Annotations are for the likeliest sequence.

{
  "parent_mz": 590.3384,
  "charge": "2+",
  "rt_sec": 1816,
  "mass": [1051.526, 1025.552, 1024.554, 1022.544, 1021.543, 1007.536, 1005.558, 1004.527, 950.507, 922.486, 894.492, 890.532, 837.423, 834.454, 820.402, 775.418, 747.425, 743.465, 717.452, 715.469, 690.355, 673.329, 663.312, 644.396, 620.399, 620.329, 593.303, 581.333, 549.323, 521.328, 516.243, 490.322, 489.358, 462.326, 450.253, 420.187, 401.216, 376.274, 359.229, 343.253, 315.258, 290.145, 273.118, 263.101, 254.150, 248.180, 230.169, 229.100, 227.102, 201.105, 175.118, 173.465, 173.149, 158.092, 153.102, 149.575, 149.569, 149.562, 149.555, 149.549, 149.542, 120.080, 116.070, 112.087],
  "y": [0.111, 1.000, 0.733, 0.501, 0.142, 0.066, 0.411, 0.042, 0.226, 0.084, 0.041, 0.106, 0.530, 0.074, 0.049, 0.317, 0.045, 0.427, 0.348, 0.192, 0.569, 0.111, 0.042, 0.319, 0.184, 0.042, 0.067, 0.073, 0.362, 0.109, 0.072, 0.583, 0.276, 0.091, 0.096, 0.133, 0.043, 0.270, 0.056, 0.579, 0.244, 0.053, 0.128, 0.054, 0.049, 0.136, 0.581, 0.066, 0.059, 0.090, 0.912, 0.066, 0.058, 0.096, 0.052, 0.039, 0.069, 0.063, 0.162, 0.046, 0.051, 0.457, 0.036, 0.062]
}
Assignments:
175.118 y1
290.145 y2
593.303 y5
690.355 y6
837.423 y7
343.253 b1
490.322 b2
644.396 b4
743.465 b5
890.532 b6
1005.558 b7
158.092 y1-NH3
273.118 y2-NH3
420.187 y3-NH3
673.329 y6-NH3
820.402 y7-NH3
315.258 a1
462.326 a2
715.469 a5
581.333 p-H2O++
254.150 internal PGV
263.101 internal FD
401.216 internal FPGV
516.243 internal PGVFD
112.087 Imm-R-NH3
120.080 Imm-F
230.169 intact tag
First choice: [+229.1629]-LFPGVFDR (confidence 99%)
Modified residues: a TMT 6/10/11-plex tag on the N-terminus
Precursor error: -2.4 ppm
Share of listed intensity explained: 53%
Protein: GPI ethanolamine phosphate transferase 2 (CTHT_0070300, G0SHK1)
Protein positions: 170-177
Species: Chaetomium thermophilum
Observed mass: 1178.662 Da
Residues the ladder does not order: none

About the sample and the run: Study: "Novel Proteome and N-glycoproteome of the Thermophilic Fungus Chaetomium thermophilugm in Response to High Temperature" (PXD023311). The sample material stems from Thermochaetoides thermophila. Experimental condition: strain: CGMCC 3.17990; material: mycelium; medium: CCM medium; time: 3 days growth; temperature: 30, 50 and 55 °C mixed in one TMT set; fraction: 5. The protein sample was treated with trypsin for digestion. Fragment spectra were generated by HCD and measured on Q Exactive Plus.